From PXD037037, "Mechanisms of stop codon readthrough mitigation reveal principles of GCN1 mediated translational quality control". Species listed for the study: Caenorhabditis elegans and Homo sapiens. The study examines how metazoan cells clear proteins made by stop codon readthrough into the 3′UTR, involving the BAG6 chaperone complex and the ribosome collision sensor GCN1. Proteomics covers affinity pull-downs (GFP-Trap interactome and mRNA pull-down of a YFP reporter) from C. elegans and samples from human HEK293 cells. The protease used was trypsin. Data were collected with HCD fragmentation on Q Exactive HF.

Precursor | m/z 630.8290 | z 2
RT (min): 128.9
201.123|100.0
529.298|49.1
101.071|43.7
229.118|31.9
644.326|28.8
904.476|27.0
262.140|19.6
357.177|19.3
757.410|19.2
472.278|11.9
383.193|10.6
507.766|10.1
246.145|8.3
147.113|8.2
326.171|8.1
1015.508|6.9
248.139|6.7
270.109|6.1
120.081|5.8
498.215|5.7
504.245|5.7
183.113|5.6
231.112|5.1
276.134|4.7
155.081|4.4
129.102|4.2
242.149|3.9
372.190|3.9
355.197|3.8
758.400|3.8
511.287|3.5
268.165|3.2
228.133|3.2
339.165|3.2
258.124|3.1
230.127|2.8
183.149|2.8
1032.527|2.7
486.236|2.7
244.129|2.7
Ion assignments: 147.113 y(1)+ +K; 262.140 y(2)+ +D; 472.278 y(4)+ +PL; 529.298 y(5)+ +G; 644.326 y(6)+ +D; 757.410 y(7)+ +I; 904.476 y(8)+ +F; 1032.527 y(9)+ +Q; 229.118 b(2)+ +DL; 357.177 b(3)+ +Q; 504.245 b(4)+ +F; 129.102 y(1)-H2O+; 244.129 y(2)-H2O+; 511.287 y(5)-H2O+; 1015.508 y(9)-NH3+; 507.766 y(9)-H2O++; 339.165 b(3)-H2O+; 486.236 b(4)-H2O+; 201.123 a(2)+; 155.081 internal GP; 242.149 internal LQ; 248.139 internal QF-CO; 268.165 internal GPL; 270.109 internal DGP; 276.134 internal QF; 326.171 internal PLD; 383.193 internal IDGP; 101.071 imm Q; 120.081 imm F
Proposed peptide: DLQFIDGPLDK
Conf.: firm
Modifications: none; Molecular formula: C57H89N13O19; Theoretical neutral mass: 1259.6398 Da; Precursor error: +2.9 ppm; Bonds covered: 8 of 10; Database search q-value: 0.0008; From protein: Obg-like ATPase 1 (ola-1, P91917); Precursor neutral mass: 1259.643 Da; Residues the ladder does not order: D1-L2, P8-L9